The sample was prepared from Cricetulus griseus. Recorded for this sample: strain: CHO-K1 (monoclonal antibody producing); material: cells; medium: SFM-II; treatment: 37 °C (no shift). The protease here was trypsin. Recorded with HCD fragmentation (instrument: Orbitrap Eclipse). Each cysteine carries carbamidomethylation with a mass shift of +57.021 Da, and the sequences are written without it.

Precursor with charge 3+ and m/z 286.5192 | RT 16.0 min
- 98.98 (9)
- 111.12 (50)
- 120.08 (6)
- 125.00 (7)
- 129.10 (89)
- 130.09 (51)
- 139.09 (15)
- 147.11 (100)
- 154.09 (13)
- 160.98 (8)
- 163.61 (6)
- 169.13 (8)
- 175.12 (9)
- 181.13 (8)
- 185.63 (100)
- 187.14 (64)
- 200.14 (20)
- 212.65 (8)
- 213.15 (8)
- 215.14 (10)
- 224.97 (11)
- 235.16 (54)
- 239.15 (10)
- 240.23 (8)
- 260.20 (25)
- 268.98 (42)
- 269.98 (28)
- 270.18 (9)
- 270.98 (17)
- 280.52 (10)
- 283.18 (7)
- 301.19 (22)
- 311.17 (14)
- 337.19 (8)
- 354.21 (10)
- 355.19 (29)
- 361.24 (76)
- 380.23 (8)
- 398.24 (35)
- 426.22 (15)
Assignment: AKTPVTLK (prob. 0.99)
PTMs: none | Theoretical neutral mass: 856.5382 Da | Backbone bonds with an ion: 6 of 7
Labelled peaks: y1 at 147.11, y2 at 260.20, y3 at 361.24, y3^2+ at 181.13, b2 at 200.14, b3 at 301.19, b4 at 398.24, y1-H2O at 129.10, y1-NH3 at 130.09, y5-H2O^2+ at 270.18, b3-H2O at 283.18, b4-H2O at 380.23, parent-H2O^3+ at 280.52